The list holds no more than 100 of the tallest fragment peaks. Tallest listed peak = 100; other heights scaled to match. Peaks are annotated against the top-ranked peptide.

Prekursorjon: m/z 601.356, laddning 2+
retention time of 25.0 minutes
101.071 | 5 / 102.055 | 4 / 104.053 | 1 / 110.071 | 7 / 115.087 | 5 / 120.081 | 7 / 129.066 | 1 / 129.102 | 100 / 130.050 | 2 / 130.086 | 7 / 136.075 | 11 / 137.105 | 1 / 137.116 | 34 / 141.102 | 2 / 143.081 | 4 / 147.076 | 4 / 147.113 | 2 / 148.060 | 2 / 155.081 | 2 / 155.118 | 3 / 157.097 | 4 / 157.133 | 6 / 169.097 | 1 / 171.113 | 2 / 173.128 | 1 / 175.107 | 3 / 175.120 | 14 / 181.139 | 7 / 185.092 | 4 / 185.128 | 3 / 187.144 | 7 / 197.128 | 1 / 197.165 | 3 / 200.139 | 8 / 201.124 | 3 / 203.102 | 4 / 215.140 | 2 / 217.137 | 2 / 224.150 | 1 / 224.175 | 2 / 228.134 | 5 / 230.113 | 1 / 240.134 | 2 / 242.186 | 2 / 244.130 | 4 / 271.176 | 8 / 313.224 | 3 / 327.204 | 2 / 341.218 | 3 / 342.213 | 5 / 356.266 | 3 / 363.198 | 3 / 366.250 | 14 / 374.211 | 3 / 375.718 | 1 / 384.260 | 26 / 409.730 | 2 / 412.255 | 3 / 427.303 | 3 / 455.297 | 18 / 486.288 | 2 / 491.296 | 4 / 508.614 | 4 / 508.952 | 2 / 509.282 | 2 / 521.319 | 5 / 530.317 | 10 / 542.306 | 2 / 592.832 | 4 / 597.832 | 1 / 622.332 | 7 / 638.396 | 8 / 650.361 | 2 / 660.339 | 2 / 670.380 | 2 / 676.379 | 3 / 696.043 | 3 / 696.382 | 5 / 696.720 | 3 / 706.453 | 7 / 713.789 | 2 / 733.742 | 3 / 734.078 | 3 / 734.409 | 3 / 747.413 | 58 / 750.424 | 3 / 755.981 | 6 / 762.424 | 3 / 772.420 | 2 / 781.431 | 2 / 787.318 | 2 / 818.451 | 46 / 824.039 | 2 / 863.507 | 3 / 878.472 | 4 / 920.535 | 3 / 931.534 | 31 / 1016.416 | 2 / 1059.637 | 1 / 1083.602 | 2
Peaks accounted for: 747.413 [y(6)] | 818.451 [y(7)] | 931.534 [y(8)] | 384.260 [b(4)] | 455.297 [b(5)] | 175.120 [y(1)] | 366.250 [b(4)-H2O] | 530.317 [y(9)(2+)] | 271.176 [b(3)] | 120.081 [Imm-F] | 521.319 [y(4)] | 115.087 [a(2)] | 102.055 [Imm-E] | 143.081 [b(2)] | 374.211 [y(6)(2+)] | 356.266 [a(4)] | 313.224 [internal AKL] | 427.303 [a(5)] | 409.730 [y(7)(2+)] | 650.361 [y(5)] | 1059.637 [y(9)]
Proposed sequence: AAKLAPEFAKR
ID confidence: 0.99
PTMs: none | Formula: C55H92N16O14 | Matched intensity: 41% | Cleavages seen: 7 of 10 | From protein: Peroxiredoxin-6 (PRDX6, P30041) | Protein's organism: Homo sapiens | Stretches of unproven order: F8-K10
Probable co-eluting peptide: TTIYKRDPSKQYGLKMKTSR (4+, m/z 601.08): 203.102 [b(2)] | 363.198 [y(3)] | 491.296 [y(4)] | 622.332 [y(5)] | 750.424 [y(6)] | 863.507 [y(7)] | 878.472 [b(7)] | 920.535 [y(8)] | 1083.602 [y(9)]

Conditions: Organism of origin: Homo sapiens. Experimental condition: material: cell lysate; method: SILAC, Q Exactive; silac pair: MCF-10A vs MCF-7. Digestion was done with trypsin. The spectra were recorded with HCD fragmentation.